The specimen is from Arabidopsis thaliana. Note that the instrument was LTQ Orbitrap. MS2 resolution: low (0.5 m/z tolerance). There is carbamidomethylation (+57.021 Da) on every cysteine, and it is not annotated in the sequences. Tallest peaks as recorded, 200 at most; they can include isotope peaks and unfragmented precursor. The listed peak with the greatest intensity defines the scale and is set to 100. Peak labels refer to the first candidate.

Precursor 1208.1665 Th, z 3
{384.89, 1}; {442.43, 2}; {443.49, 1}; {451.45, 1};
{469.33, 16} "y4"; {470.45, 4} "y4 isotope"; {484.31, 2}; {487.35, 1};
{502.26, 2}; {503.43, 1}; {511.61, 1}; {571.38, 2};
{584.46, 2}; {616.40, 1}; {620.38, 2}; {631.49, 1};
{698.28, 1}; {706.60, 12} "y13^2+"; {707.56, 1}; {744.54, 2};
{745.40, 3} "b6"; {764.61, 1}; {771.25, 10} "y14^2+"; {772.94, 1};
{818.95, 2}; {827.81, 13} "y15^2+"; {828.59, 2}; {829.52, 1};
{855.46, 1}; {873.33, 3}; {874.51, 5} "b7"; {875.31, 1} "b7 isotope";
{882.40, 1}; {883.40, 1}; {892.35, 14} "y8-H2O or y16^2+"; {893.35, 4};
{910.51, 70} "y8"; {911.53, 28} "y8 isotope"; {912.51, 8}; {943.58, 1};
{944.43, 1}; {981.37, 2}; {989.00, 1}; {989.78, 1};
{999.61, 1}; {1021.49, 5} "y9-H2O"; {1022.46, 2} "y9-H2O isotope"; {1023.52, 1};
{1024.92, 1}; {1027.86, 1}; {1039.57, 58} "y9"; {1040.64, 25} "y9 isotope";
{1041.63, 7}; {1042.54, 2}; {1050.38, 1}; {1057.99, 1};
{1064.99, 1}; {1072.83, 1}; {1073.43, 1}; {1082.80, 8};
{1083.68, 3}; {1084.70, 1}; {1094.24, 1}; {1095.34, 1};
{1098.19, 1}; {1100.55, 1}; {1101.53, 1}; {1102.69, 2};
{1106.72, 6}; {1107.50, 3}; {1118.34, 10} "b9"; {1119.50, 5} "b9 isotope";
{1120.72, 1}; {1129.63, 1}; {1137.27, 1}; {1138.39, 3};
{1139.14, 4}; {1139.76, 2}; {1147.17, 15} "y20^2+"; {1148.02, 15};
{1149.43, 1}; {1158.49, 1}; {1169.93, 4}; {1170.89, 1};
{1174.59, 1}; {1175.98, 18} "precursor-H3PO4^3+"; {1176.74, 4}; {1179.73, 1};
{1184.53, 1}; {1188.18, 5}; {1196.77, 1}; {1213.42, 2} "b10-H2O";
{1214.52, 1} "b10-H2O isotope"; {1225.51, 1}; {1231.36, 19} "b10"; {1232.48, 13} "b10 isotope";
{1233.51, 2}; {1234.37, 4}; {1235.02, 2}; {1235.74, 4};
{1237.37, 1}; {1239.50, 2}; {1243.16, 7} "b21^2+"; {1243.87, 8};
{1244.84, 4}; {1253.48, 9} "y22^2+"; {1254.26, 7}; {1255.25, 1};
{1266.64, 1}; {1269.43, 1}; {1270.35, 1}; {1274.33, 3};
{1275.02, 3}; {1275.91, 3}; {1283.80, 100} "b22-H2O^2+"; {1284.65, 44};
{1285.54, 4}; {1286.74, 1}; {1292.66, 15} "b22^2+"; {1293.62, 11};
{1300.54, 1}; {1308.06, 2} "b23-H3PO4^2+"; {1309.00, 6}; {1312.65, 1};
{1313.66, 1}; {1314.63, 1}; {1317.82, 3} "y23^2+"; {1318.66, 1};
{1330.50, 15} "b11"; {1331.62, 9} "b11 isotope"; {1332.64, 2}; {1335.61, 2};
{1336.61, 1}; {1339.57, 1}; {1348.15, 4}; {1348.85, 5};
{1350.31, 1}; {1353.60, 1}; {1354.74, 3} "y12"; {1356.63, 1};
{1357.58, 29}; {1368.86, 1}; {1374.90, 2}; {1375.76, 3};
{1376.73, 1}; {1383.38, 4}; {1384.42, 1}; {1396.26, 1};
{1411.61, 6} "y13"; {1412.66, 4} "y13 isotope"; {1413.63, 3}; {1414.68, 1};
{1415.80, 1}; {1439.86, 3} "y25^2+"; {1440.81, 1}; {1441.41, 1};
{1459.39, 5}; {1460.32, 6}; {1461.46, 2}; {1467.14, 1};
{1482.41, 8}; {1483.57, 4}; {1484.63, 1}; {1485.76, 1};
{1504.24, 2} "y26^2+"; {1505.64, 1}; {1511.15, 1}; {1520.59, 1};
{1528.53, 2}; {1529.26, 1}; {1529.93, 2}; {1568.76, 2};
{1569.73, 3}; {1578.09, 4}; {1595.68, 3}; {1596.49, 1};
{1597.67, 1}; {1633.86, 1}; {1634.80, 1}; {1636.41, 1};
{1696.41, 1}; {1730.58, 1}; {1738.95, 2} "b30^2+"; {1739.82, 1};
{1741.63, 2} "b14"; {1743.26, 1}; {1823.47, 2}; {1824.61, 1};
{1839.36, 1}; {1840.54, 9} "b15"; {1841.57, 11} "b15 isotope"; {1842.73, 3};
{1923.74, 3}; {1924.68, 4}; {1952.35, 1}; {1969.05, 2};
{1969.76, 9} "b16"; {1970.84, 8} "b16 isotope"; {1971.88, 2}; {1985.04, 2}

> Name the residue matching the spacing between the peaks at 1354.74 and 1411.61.
The peaks are 56.87 apart, matching glycine (G) with residue mass 57.02.

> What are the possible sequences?
1. VEEEEEEDEIVES[+79.9663]DVELEGDTVEPDNDPPQK - secure, 99%